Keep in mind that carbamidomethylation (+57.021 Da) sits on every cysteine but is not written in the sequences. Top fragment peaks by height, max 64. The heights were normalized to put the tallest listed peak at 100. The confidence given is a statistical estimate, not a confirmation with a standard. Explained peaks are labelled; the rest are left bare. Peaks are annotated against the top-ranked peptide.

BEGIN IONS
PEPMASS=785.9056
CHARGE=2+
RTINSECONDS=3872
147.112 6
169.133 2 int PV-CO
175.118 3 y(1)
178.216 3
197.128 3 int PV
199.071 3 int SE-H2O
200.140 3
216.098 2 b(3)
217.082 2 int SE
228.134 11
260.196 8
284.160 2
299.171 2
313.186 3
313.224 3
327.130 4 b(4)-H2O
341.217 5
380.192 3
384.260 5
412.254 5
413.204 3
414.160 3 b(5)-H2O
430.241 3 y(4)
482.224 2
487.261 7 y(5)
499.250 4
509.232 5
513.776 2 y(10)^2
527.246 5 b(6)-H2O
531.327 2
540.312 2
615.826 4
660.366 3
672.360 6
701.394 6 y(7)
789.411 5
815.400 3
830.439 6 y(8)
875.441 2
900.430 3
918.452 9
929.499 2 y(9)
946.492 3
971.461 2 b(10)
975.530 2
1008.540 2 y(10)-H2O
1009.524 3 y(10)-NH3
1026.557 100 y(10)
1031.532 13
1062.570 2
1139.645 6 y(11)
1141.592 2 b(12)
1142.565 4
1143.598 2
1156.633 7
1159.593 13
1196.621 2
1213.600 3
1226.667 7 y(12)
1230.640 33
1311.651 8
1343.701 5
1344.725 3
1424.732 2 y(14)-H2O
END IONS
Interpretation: AGSESLPVETLGPASR
Confidence: confident
Precursor error: -2.0 ppm
Source protein: Pre-B-cell leukemia transcription factor-interacting protein 1 (PBXIP1, Q96AQ6)
Protein's organism: Homo sapiens
Measured neutral mass: 1569.797 Da
Peptide ends: one end was not made by the enzyme

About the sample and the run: Source organism: Homo sapiens. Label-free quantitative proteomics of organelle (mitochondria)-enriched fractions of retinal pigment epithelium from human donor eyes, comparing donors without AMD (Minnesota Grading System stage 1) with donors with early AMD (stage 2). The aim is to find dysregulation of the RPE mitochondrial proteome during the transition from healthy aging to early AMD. Sample conditions: material: retinal pigment epithelium, organelle-enriched fraction; clinical group: no AMD (Minnesota Grading System stage 1). Proteins were digested with trypsin. Instrument of acquisition: Orbitrap Fusion Lumos.